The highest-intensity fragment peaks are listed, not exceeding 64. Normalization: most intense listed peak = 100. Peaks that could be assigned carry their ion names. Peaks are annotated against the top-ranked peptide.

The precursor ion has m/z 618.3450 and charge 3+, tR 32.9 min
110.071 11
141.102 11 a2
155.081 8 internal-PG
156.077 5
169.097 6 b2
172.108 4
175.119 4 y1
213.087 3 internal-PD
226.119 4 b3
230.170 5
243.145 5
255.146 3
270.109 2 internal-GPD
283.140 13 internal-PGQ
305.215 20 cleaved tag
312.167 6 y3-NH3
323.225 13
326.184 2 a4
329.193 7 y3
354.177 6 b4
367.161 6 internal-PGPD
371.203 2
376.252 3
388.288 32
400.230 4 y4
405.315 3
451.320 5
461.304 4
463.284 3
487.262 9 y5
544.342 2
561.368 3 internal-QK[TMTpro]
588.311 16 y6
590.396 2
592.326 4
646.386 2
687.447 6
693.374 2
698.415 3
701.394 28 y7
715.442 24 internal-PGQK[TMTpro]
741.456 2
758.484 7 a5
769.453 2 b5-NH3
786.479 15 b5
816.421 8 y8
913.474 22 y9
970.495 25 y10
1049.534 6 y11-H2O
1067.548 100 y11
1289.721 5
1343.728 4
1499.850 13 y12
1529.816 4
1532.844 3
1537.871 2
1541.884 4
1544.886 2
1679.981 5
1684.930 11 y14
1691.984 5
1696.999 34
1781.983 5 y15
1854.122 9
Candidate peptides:
1. APGQK[TMTpro]PGPDLTSAPGR (confident, 99%)
Theoretical neutral mass: 1852.0128 Da | Explained intensity: 67% | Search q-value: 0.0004 | Protein: Rabphilin-3A (Rph3a, P47709)

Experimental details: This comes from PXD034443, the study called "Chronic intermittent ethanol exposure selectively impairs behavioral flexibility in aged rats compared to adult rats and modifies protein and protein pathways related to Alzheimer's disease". Sample source (organism): Rattus norvegicus. Sample details: material: hippocampus; time: young adult (8 weeks old at start); tmt mix: ethanol gavage and water gavage rats; fraction: 19. Cleavage enzyme: trypsin. Analysis was carried out on Q Exactive HF.